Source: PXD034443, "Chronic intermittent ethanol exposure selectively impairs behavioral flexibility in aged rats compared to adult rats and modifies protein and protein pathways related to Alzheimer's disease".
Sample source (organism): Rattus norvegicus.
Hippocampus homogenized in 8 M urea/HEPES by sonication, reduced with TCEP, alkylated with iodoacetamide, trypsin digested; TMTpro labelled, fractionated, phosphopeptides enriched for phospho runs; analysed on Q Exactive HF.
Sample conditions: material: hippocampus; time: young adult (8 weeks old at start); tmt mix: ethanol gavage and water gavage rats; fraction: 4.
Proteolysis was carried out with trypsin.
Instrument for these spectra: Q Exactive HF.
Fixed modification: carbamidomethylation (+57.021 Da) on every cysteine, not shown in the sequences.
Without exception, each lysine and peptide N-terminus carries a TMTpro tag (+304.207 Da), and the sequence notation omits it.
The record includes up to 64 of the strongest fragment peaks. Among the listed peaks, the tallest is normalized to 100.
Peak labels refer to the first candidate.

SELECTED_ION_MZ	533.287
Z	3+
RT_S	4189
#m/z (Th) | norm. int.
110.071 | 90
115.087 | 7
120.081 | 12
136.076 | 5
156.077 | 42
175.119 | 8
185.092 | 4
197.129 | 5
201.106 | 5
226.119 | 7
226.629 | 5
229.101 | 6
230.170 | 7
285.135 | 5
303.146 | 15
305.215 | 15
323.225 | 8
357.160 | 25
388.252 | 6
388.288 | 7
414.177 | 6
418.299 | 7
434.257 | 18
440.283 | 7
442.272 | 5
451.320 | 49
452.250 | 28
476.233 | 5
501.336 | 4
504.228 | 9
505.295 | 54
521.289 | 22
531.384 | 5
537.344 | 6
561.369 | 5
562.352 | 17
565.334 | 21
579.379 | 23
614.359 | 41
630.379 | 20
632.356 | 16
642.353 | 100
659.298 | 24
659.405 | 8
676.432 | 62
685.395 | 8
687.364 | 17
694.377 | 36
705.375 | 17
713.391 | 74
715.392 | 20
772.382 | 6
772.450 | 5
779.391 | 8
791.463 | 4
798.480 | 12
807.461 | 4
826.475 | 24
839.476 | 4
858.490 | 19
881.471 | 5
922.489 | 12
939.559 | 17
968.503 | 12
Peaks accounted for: 156.077 = y1, 303.146 = y2, 659.298 = y5, 772.382 = y6, 434.257 = b1, 505.295 = b2, 642.353 = b3, 713.391 = b4, 826.475 = b5, 939.559 = b6, 285.135 = y2-H2O, 414.177 = y3-NH3, 614.359 = a3, 685.395 = a4, 798.480 = a5, 201.106 = internal PM-CO, 229.101 = internal PM, 357.160 = internal PMQ, 504.228 = internal PMQF, 110.071 = immonium H, 120.081 = immonium F, 305.215 = cleaved tag
First choice: EAHAILPMQFH (0.99)
Modifications: only the fixed ones
Formula: C67[13C]7H113N17[15N]2O18S
Explained intensity: 53%
Bonds covered: 8 of 10
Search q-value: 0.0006
Measured neutral mass: 1596.839 Da